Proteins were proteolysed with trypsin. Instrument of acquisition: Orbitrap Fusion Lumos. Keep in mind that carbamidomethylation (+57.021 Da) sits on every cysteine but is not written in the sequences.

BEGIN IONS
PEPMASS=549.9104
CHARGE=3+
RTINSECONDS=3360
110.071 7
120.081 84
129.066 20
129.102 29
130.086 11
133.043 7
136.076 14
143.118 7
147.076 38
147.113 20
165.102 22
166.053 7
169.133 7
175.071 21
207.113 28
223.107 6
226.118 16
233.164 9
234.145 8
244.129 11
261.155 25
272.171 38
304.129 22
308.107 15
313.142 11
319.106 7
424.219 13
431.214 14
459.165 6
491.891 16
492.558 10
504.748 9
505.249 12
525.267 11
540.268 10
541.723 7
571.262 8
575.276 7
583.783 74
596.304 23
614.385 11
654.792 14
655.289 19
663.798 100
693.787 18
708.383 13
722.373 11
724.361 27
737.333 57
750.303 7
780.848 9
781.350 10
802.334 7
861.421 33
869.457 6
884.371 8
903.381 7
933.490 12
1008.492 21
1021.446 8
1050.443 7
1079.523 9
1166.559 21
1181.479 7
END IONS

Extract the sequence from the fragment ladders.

A precursor at m/z 549.9104 with charge 3+ means a neutral mass of 1646.709 Da.

y-ion series, C-terminus onward, starting at 19.018 (water plus a proton):
y1 147.113: +128.095 = K
y2 261.155: +114.042 = N
y3 424.219: +163.064 = Y
y4 525.267: +101.048 = T
y5 596.304: +71.037 = A
y6 724.361: +128.057 = Q
y7 861.421: +137.060 = H
y8 1008.492: +147.071 = F
y9 1079.523: +71.031 = A
y10 1166.559: +87.036 = S
The last y ion falls 481.16 short of MH+, which corresponds to a gap, left open

Partial sequence: {481.16}SAFHQATYNK.

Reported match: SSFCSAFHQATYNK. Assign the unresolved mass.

The gap of 481.16 is SSFC(cam), calculated 481.163.
The peptide's calculated mass is 1646.715 Da.

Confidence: 99%
Matched peaks: 110.071 -> Imm-H; 120.081 -> Imm-F; 129.102 -> y1-H2O+; 130.086 -> y1-NH3+; 133.043 -> Imm-C(cam); 136.076 -> Imm-Y; 147.076 -> a2+; 147.113 -> y1+; 175.071 -> b2+; 244.129 -> y2-NH3+; 261.155 -> y2+; 304.129 -> b3-H2O+; 308.107 -> int FC; 319.106 -> int CSA; 424.219 -> y3+; 431.214 -> y7++; 491.891 -> y12+++; 504.748 -> y8++; 525.267 -> y4+; 540.268 -> y9++; 583.783 -> y10++; 596.304 -> y5+; 654.792 -> y11-H2O++; 655.289 -> y11-NH3++; 663.798 -> y11++; 724.361 -> y6+; 737.333 -> y12++; 780.848 -> y13++; 781.350 -> y13++ iso1; 861.421 -> y7+; 1008.492 -> y8+; 1079.523 -> y9+; 1166.559 -> y10+